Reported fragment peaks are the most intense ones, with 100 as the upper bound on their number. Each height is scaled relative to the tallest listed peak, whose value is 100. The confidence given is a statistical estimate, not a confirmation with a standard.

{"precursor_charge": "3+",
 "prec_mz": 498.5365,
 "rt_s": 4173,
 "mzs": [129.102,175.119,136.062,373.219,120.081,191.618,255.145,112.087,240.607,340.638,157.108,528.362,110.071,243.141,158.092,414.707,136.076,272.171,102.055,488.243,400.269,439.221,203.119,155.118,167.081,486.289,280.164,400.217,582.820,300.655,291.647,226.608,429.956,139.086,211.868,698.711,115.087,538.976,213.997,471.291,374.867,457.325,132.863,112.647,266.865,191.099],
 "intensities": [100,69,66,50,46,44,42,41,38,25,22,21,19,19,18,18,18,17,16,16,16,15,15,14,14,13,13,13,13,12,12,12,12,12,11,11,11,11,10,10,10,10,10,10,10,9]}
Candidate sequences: {"RRS(+79.97)MS(+79.97)IDDTPR": 0.98}
Chemical formula: C52H94N20O25P2S; Matched intensity: 38%; Precursor neutral mass: 1492.588 Da; Order not fixed by the main ion series: M4-D7
Interpreted peaks: 175.119 is y1, 272.171 is y2, 373.219 is y3, 488.243 is y4, 157.108 is b2(2+), 240.607 is b3(2+), 158.092 is y1-NH3, 255.145 is y2-NH3, 191.618 is b3-H3PO4(2+), 340.638 is b5-H3PO4(2+), 112.087 is R-NH3 immonium

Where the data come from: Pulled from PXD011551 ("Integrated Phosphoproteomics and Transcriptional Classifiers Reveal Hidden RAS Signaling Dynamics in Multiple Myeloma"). Species: Homo sapiens. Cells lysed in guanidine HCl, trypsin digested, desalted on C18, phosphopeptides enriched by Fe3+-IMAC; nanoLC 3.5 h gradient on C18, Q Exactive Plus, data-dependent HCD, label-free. The sample: health: multiple myeloma; strain: MM.1S; extract: phosphopeptide enrichment (Fe3+-IMAC). The protease here was trypsin. For these measurements the instrument was Q Exactive Plus and fragmentation was done by HCD.